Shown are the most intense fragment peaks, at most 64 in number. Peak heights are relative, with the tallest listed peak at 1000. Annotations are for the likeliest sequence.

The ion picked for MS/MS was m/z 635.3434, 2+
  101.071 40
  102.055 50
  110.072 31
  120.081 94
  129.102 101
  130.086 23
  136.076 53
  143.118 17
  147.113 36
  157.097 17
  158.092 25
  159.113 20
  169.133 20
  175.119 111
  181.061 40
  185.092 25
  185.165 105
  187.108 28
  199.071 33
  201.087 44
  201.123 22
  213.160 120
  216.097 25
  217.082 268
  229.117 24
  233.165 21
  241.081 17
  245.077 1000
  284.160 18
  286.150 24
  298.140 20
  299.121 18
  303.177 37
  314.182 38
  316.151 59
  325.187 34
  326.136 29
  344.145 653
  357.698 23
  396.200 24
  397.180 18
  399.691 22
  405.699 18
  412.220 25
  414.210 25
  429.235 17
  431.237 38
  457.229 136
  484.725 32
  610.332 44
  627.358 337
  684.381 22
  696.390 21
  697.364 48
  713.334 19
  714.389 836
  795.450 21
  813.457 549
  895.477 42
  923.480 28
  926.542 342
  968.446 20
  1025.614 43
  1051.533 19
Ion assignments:
m/z 101.07: imm. Q
m/z 102.06: imm. E
m/z 157.10: int. SP-CO
m/z 158.09: y1-NH3
m/z 159.11: int. VS-CO
m/z 175.12: y1
m/z 185.09: int. SP
m/z 185.17: int. VL-CO
m/z 187.11: int. VS
m/z 201.12: int. EV-CO
m/z 213.16: int. VL
m/z 217.08: a2
m/z 229.12: int. EV
m/z 245.08: b2
m/z 284.16: int. VSP
m/z 286.15: y2-NH3
m/z 303.18: y2
m/z 314.18: y5++
m/z 316.15: a3
m/z 325.19: int. PVQ
m/z 326.14: b3-H2O
m/z 344.15: b3
m/z 357.70: y6++
m/z 412.22: int. SPVQ
m/z 414.21: y3-NH3
m/z 429.24: a4
m/z 431.24: y3
m/z 457.23: b4
m/z 610.33: y5-NH3
m/z 627.36: y5
m/z 697.36: y6-NH3
m/z 714.39: y6
m/z 795.45: y7-H2O
m/z 813.46: y7
m/z 926.54: y8
m/z 1025.61: y9
Suggested sequence: DEVLVSPVQQR (0.99)
Elemental formula: C54H92N16O19
Calculated mass: 1268.6725 Da
Bond coverage: 8 of 10
Protein: Boundary element associated factor (BEAF-32, Q94513)
Position in protein: 59-69

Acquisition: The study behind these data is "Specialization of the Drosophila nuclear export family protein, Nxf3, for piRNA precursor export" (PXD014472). Sample source (organism): Drosophila melanogaster. The study asks how piRNA precursors from dual-strand clusters in Drosophila ovaries are exported from the nucleus, and identifies Bootlegger and Nxf3 as required factors. Nxf3 was immunoprecipitated from wild-type ovaries and its co-purifying proteins were identified by mass spectrometry. Recorded for this sample: strain: w1118; material: ovary; genotype: wild type (control); time: 3-5 days old; treatment: Nxf3 immunoprecipitation; extract: anti-Nxf3 immunoprecipitate, on-bead trypsin digest. The proteins underwent trypsin digestion. Run on Q Exactive HF, fragmented with HCD.